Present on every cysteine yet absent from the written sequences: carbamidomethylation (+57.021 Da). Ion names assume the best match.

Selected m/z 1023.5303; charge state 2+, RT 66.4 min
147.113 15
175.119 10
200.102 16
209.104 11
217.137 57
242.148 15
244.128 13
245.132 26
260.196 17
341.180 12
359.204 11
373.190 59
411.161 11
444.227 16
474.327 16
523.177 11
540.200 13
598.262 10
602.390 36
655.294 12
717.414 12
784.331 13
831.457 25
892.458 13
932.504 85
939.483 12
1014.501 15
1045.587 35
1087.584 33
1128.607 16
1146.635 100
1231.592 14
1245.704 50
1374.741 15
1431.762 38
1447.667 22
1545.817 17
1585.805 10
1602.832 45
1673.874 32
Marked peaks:
m/z 1146.64: y11
m/z 932.50: y9
m/z 373.19: b3
m/z 217.14: a2
m/z 1245.70: y12
m/z 1602.83: y16
m/z 1431.76: y14
m/z 602.39: y6
m/z 1045.59: y10
m/z 1673.87: y17
m/z 245.13: b2
m/z 831.46: y8
m/z 260.20: y2
m/z 1545.82: y15
m/z 474.33: y4
m/z 200.10: int. QA
m/z 444.23: b4
m/z 242.15: int. IQ
m/z 1374.74: y13
m/z 147.11: y1
m/z 892.46: y18-H2O++
m/z 784.33: b8-NH3
m/z 717.41: y7
m/z 1585.81: y16-NH3
m/z 598.26: b6-NH3
Top hit: MIQAGNGEVTITNDGATILK
Estimated probability: 99%
Precursor mass error: -0.1 ppm
Share of listed intensity explained: 78%
Cleavages seen: 16 of 19
Measured neutral mass: 2045.046 Da

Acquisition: Material from Nasonia vitripennis was analysed. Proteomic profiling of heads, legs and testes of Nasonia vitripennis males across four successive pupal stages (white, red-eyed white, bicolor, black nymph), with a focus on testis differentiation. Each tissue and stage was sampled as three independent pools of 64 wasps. Proteins were digested with trypsin. The data come from Q Exactive HF.